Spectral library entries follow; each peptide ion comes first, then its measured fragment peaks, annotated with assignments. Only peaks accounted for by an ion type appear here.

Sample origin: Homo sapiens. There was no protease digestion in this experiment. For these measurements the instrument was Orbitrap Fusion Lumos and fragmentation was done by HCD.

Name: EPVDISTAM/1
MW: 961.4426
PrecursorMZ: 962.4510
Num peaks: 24
150.058 2 y1
199.107 5 a2
221.095 4 y2
227.103 3 b2
298.140 5 internal DIS-H2O
312.155 33 internal PVD
316.150 4 internal DIS
322.143 2 y3
326.169 1 b3
328.187 2 internal VDI
391.165 1 y4-H2O
423.187 100 b4-H2O
425.240 8 internal PVDI
441.198 13 b4
512.270 3 internal PVDIS
526.288 12 a5
536.273 11 b5-H2O
554.283 10 b5
613.320 1 a6
623.306 6 b6-H2O
641.314 2 b6
724.350 3 b7-H2O
795.388 2 b8-H2O
813.402 1 b8
Probability correct: 99%

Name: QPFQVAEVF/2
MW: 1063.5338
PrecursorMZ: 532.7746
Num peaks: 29
120.081 78 imm(F)
166.086 100 y1
201.087 10 internal AE
201.123 6 internal EV-CO
208.108 3 b2-H2O
229.118 3 internal EV
245.129 3 internal PF
265.155 18 y2
276.134 12 internal FQ
300.156 4 internal VAE
373.187 23 b3
428.214 5 internal QVAE
472.255 7 internal PFQV
483.235 5 b4-H2O
484.218 23 b4-NH3
501.244 8 b4
543.294 7 internal PFQVA
572.323 3 a5
582.305 9 b5-H2O
583.287 35 b5-NH3
600.314 17 b5
653.342 8 b6-H2O
654.324 19 b6-NH3
671.351 14 b6
672.340 11 internal PFQVAE
782.383 40 b7-H2O
800.394 49 b7
881.453 12 b8-H2O
899.466 9 b8
Probability correct: 99%

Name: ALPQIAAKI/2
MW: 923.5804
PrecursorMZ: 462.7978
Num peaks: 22
132.102 9 y1
157.134 60 a2
185.128 18 b2
256.165 3 internal IAA
260.197 8 y2
271.176 3 internal AAK
331.233 6 y3
339.202 18 internal LPQ
362.223 15 y7-NH3(2+)
370.737 100 y7(2+)
382.245 2 a4
384.224 1 internal QIAA
384.261 4 y4-H2O
393.214 1 b4-NH3
402.271 13 y4
410.240 20 b4
481.277 23 internal PQIAA
515.355 28 y5
609.372 15 internal PQIAAK
626.388 6 y6-NH3
643.414 12 y6
740.466 65 y7
Probability correct: 99%

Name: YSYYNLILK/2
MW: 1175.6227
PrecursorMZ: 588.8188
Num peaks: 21
129.102 16 y1-H2O
130.086 3 y1-NH3
136.076 100 imm(Y)
147.113 7 y1
223.108 33 a2
242.186 5 y2-H2O
251.103 12 b2
260.197 8 y2
341.218 3 internal NLI
373.282 5 y3
391.197 3 internal YNL
396.155 4 b3-H2O
414.167 3 b3
441.177 6 internal YYN
486.367 4 y4
504.282 4 internal YNLI
554.261 9 internal YYNL
600.408 10 y5
763.473 28 y6
926.534 46 y7
1013.567 38 y8
Probability correct: 99%

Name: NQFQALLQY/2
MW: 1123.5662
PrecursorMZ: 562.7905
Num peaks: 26
120.081 100 imm(F)
136.076 47 imm(Y)
182.081 58 y1
226.082 10 b2-NH3
243.109 34 b2
292.129 67 y2-H2O
293.113 62 y2-NH3
310.139 26 y2
313.186 6 internal QAL
347.170 14 internal FQA
373.151 6 b3-NH3
390.176 16 b3
406.198 11 y3-NH3
423.225 10 y3
460.257 11 internal FQAL
501.210 8 b4-NH3
518.235 19 b4
572.246 15 b5-NH3
589.273 84 b5
674.361 12 a6
684.350 9 b6-H2O
685.329 36 b6-NH3
702.357 67 b6
797.432 9 b7-H2O
798.413 19 b7-NH3
815.443 17 b7
Probability correct: 99%